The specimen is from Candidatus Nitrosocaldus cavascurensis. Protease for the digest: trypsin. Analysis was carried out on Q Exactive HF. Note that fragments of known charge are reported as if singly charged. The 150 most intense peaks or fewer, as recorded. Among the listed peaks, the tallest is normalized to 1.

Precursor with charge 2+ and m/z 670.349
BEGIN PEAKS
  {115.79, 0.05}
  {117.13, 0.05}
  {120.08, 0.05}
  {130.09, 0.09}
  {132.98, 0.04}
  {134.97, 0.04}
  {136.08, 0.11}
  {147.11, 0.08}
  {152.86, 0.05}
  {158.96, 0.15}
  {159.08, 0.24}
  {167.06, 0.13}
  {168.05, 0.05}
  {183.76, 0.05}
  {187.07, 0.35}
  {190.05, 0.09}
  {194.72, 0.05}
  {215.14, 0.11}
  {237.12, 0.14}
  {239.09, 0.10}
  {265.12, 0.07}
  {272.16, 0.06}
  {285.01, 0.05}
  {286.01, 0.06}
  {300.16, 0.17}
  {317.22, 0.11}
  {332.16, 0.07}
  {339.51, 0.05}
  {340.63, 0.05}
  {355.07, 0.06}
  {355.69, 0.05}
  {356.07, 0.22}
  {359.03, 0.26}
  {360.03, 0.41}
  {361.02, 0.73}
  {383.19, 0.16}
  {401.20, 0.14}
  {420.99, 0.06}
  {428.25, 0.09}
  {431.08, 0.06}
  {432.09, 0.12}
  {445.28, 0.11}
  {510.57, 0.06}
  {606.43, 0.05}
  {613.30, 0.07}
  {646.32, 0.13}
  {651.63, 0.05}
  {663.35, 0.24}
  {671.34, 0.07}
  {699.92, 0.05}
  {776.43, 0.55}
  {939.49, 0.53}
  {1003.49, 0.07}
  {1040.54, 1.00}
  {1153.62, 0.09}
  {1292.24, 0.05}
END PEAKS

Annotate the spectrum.
| m/z | ion |
|---|---|
| 147.11 | y1 +K |
| 317.22 | y3 +GL |
| 445.28 | y4 +Q |
| 663.35 | y5 +W[Dioxidation] |
| 776.43 | y6 +L |
| 939.49 | y7 +Y |
| 1040.54 | y8 +T |
| 1153.62 | y9 +I |
| 187.07 | b2 +DA |
| 300.16 | b3 +I |
| 401.20 | b4 +T |
| 130.09 | y1-NH3 |
| 428.25 | y4-NH3 |
| 646.32 | y5-NH3 |
| 383.19 | b4-H2O |
| 159.08 | a2 |
| 272.16 | a3 |
| 215.14 | int. IT |
| 237.12 | int. TY-CO |
| 265.12 | int. TY |
| 332.16 | int. LW[Dioxidation] |
| 136.08 | imm(Y) |

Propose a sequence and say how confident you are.
DAITYLW[Dioxidation]QGLK
Est. probability: 90%

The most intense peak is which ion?
What appears at m/z 1040.54 is y8, namely the last 8 residues (TYLWQGLK), charge 1+.